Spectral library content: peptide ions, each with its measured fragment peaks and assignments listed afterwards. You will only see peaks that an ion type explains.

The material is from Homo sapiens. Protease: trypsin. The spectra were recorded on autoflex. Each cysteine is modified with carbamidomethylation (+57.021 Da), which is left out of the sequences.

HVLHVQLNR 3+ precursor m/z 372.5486
209.140 -- 6 (a2)
237.137 -- 9 (b2)
272.135 -- 6 (y2-NH3)
289.164 -- 6 (y2)
322.222 -- 6 (a3)
332.206 -- 83 (b3-H2O)
350.215 -- 40 (b3)
375.201 -- 5 (y6-NH3 2+)
385.220 -- 12 (y3-NH3)
402.242 -- 40 (y3)
459.282 -- 24 (a4)
487.280 -- 25 (b4)
512.296 -- 12 (y4-H2O)
513.276 -- 44 (y4-NH3)
530.300 -- 100 (y4)
629.369 -- 94 (y5)
766.430 -- 23 (y6)
Assignment confidence: 0.99

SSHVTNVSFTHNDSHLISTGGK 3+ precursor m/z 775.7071
312.129 -- 37 (b3)
411.197 -- 53 (b4)
453.209 -- 10 (internal-DSHL)
512.244 -- 13 (b5)
562.317 -- 16 (y6)
564.780 -- 12 (y11 2+)
599.283 -- 28 (b11 2+)
633.309 -- 22 (y12 2+)
656.302 -- 20 (b12 2+)
675.410 -- 9 (y7)
683.835 -- 8 (y13 2+)
713.818 -- 7 (b13 2+)
717.692 -- 58 (y20 3+)
718.025 -- 100 (y20 3+ isotope)
757.332 -- 7 (b14 2+)
757.368 -- 12 (y14 2+)
769.706 -- 30 (precursor-H2O 3+)
770.039 -- 77 (precursor-NH3 3+)
800.885 -- 32 (y15 2+)
825.864 -- 6 (b15 2+)
850.411 -- 11 (y16 2+)
899.497 -- 18 (y9)
907.444 -- 21 (y17 2+)
938.948 -- 8 (b17 2+)
939.456 -- 11 (b17 2+ isotope)
941.446 -- 8 (b9-H2O)
948.962 -- 8 (y18-H2O 2+)
957.969 -- 72 (y18 2+)
1007.498 -- 54 (y19 2+)
1014.518 -- 7 (y10)
Assignment confidence: 0.99

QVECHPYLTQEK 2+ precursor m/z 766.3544
276.152 -- 4 (y2)
339.168 -- 10 (b3-H2O)
340.151 -- 9 (b3-NH3)
357.176 -- 9 (b3)
505.228 -- 6 (b8-H2O 2+)
505.255 -- 9 (y4)
508.264 -- 5 (y8 2+)
556.242 -- 4 (b9-NH3 2+)
579.767 -- 5 (y9-NH3 2+)
636.260 -- 6 (b5-H2O)
637.240 -- 23 (b5-NH3)
652.798 -- 12 (y10 2+)
654.265 -- 8 (b5)
684.299 -- 6 (b11-H2O 2+)
684.811 -- 4 (b11-NH3 2+)
693.308 -- 6 (b11 2+)
693.828 -- 11 (y11-NH3 2+)
757.358 -- 47 (precursor-H2O 2+)
757.850 -- 100 (precursor-NH3 2+)
781.412 -- 6 (y6)
861.425 -- 4 (y7-NH3)
878.459 -- 56 (y7)
897.355 -- 7 (b7-NH3)
1009.448 -- 4 (b8-H2O)
1111.481 -- 5 (b9-NH3)
1175.542 -- 5 (y9)
1256.591 -- 4 (b10)
Assignment confidence: 0.99